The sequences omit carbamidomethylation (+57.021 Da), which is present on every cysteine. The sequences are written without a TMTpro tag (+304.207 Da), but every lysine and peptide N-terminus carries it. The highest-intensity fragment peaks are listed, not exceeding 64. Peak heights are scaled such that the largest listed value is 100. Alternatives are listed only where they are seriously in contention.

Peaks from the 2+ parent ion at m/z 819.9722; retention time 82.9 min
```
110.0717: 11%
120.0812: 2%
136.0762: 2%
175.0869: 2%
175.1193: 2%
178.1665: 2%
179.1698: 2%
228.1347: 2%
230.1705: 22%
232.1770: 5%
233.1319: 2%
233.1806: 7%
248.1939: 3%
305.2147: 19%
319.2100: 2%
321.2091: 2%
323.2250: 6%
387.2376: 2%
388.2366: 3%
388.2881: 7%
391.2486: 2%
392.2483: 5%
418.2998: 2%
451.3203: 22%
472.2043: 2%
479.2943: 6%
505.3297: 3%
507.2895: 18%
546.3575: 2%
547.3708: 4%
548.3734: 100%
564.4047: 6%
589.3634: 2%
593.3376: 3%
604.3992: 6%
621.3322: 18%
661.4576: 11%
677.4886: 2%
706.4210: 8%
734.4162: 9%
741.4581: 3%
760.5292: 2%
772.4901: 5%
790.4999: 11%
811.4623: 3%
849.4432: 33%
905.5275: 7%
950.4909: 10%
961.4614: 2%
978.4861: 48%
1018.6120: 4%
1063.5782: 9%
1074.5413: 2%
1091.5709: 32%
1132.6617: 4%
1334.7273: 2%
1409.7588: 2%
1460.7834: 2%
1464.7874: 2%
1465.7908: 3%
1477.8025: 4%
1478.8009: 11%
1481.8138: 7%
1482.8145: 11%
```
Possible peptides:
  W[Oxidation]NLDELPK	90%
Mods: oxidation on W1; Elemental formula: C63[13C]14H121N13[15N]4O21; Monoisotopic mass: 1637.9274 Da; Bond coverage: 7 of 7; Species: Homo sapiens; Stretches of unproven order: none
Ions assigned:
451.3203	y1
548.3734	y2
661.4576	y3
790.4999	y4
905.5275	y5
1018.6120	y6
1132.6617	y7
507.2895	b1
621.3322	b2
734.4162	b3
849.4432	b4
978.4861	b5
1091.5709	b6
772.4901	y4-H2O
387.2376	y4-NH3(2+)
961.4614	b5-NH3
1074.5413	b6-NH3
479.2943	a1
593.3376	a2
706.4210	a3
950.4909	a5
1063.5782	a6
811.4623	parent-NH3(2+)
228.1347	NL internal
472.2043	NLDE internal
305.2147	intact tag

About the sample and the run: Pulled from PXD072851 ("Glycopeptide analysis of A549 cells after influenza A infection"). Proteolysis was carried out with trypsin. The experiment used HCD for fragmentation.